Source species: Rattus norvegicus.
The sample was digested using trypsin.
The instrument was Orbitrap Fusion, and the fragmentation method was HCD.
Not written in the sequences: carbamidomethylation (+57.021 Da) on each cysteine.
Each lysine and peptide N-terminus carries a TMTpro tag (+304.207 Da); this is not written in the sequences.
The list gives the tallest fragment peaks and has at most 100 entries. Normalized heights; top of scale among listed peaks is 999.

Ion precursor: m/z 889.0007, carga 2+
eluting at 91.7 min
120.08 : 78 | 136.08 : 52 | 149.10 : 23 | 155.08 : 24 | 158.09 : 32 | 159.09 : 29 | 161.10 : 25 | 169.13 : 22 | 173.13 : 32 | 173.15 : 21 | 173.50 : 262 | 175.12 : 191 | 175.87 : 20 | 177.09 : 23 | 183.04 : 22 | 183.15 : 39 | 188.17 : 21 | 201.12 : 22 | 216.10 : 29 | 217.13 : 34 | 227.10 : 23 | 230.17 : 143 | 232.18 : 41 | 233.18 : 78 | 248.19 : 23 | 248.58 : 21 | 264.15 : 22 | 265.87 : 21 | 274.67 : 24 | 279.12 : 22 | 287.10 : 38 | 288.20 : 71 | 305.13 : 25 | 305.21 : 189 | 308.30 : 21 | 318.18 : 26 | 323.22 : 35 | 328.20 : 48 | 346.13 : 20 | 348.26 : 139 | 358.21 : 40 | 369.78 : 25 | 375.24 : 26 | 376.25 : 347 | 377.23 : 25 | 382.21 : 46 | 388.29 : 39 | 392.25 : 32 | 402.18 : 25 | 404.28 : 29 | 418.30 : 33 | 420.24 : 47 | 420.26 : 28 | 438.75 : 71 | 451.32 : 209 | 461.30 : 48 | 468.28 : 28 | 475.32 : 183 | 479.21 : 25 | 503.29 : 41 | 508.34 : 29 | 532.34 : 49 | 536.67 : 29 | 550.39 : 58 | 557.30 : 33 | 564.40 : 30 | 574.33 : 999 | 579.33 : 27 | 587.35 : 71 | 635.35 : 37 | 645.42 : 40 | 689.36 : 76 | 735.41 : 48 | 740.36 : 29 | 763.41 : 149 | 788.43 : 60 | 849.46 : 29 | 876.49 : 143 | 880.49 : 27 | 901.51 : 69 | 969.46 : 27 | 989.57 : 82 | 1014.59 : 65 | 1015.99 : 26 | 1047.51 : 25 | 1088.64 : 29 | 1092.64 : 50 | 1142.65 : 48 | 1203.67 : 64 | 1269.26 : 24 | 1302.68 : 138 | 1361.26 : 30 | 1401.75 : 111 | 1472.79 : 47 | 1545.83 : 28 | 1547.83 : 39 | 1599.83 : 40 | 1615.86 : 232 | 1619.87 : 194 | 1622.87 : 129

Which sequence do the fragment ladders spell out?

Precursor at m/z 889.0007 and 2+, hence neutral mass 1775.987 Da.

y series, read from the C-terminus, beginning at water plus a proton (19.018):
y1 175.12: +156.10 = R
y2 288.20: +113.08 = L/I
y3 375.24: +87.04 = S
y ion 503.29: +128.05 = perhaps Q, or A + G (order unknown)
y ion 574.33: +71.04 = A
y ion 689.36: +115.03 = D
y ion 788.43: +99.07 = V
y ion 901.51: +113.08 = L/I
y ion 1014.59: +113.08 = L/I
y ion 1142.65: +128.06 = Q
y ion 1302.68: +160.03 = C(+57.02)
y ion 1401.75: +99.07 = V
From: last y ion; to: whole peptide (MH+); difference: 375.24 = A with the terminal +304.21

b ladder, starting at 1.007 for a proton, read from the N-terminus:
b1 376.25: +375.24 = A with the terminal +304.21
b2 475.32: +99.07 = V
b3 635.35: +160.03 = C(+57.02)
b4 763.41: +128.06 = Q
b5 876.49: +113.08 = L/I
b6 989.57: +113.08 = L/I
b7 1088.64: +99.07 = V
b8 1203.67: +115.03 = D

Partial sequence: AVCQLLVDA{128.05}SLR. Any L could be I.

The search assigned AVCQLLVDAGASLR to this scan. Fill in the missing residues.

Gap 128.05 -> GA (128.059)
Whole peptide: calculated 1775.989 Da, measured 1775.987.

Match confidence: 0.99
Interpreted peaks:
- y1, 175.12
- y2, 288.20
- y3, 375.24
- y5, 503.29
- y6, 574.33
- y7, 689.36
- y8, 788.43
- y9, 901.51
- y10, 1014.59
- y11, 1142.65
- y12, 1302.68
- y13, 1401.75
- b1, 376.25
- b2, 475.32
- b3, 635.35
- b4, 763.41
- b5, 876.49
- b6, 989.57
- b7, 1088.64
- b8, 1203.67
- y1-NH3, 158.09
- y3-NH3, 358.21
- y6-NH3, 557.30
- a1, 348.26
- a4, 735.41
- prec-NH3 2+, 880.49
- internal SL-CO, 173.13
- internal SL, 201.12
- internal GAS, 216.10
- internal CQL, 402.18
- intact tag, 305.21